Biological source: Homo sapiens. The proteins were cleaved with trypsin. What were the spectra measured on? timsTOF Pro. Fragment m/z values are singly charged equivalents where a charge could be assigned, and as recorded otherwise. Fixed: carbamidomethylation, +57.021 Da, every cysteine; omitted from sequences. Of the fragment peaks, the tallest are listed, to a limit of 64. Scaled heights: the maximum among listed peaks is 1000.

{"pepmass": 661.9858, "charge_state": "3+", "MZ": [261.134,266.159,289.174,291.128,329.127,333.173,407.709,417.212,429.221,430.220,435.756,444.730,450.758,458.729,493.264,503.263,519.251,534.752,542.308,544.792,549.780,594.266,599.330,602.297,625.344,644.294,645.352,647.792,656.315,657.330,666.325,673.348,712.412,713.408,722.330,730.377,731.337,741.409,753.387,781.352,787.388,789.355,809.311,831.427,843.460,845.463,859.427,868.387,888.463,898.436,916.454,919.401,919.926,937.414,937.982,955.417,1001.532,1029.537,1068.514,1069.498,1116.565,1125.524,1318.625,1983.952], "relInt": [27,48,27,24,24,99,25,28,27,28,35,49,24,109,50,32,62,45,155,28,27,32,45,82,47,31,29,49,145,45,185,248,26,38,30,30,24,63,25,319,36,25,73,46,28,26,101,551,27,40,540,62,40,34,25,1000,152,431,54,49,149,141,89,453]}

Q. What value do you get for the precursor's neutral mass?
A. 1982.936 Da, where the mass equals 3 times (m/z − 1.00728).

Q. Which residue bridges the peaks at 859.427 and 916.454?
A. The difference is 57.027, which corresponds to glycine (G), residue mass 57.021.

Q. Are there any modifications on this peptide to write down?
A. Negative.

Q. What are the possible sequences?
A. KHYLMWGLSSDFWGEK
Reliability: 99%
Other possibilities: -

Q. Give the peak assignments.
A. 266.159 (b(2)), 333.173 (y(3)), 429.221 (b(3)), 430.220 (b(6)++), 458.729 (b(7)++), 519.251 (y(4)), 534.752 (y(9)++), 542.308 (b(4)), 549.780 (b(9)-H2O++), 602.297 (b(10)++), 645.352 (a(5)), 647.792 (y(11)-NH3++), 656.315 (y(11)++), 666.325 (y(5)), 673.348 (b(5)), 781.352 (y(6)), 859.427 (b(6)), 868.387 (y(7)), 898.436 (b(7)-H2O), 916.454 (b(7)), 919.926 (y(15)-NH3++), 937.414 (y(8)-H2O), 955.417 (y(8)), 1029.537 (b(8)), 1068.514 (y(9)), 1116.565 (b(9)), 1125.524 (y(10)), 1318.625 (b(11)), 1983.952 (prec)

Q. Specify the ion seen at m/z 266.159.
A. The identity of the m/z 266.159 peak is b(2): the first 2 residues (KH), charge 1+.

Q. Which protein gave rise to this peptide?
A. Complement C3 (C3, P01024), residues 1600 to 1615.

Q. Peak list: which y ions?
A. y3, y4, y5, y6, y7, y8, y9, y10 and y11.